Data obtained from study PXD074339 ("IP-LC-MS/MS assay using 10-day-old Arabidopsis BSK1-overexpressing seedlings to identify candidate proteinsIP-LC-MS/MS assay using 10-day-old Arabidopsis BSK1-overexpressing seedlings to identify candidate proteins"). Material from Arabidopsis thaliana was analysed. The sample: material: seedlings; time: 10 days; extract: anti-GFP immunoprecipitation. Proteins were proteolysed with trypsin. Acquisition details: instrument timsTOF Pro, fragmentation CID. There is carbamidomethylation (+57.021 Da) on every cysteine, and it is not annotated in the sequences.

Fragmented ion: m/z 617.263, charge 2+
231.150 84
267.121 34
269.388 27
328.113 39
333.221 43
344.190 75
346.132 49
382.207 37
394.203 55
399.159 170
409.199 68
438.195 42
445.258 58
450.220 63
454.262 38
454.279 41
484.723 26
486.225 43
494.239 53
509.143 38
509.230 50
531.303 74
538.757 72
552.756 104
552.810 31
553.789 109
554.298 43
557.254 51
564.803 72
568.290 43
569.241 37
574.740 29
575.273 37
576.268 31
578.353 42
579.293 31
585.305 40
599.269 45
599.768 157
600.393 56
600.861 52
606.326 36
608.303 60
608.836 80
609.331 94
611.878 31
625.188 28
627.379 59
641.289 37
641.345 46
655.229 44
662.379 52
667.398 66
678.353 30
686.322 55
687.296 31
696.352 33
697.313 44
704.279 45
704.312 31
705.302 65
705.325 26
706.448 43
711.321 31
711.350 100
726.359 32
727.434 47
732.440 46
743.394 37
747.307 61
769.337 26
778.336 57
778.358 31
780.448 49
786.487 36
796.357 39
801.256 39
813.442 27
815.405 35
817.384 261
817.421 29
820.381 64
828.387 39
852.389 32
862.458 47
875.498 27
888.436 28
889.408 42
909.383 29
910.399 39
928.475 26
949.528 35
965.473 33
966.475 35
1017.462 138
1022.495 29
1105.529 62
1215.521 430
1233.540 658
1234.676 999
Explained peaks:
438.20  y3 +MCK
704.28  y5 +EH
817.38  y6 +L
409.20  y6 2+
1017.46  y8 +EA
509.23  y8 2+
552.76  y9 2+ +S
346.13  b3 +ESE
796.36  b7
328.11  b3-H2O
399.16  b4-H2O
641.29  b6-H2O
778.34  b7-H2O
909.38  b8-H2O
1233.54  prec
Peptide call: ESEALEHMCK, 90%
Bonds covered: 6 of 9
Measured neutral mass: 1232.511 Da
Order taken from the database: E6-H7, M8-K10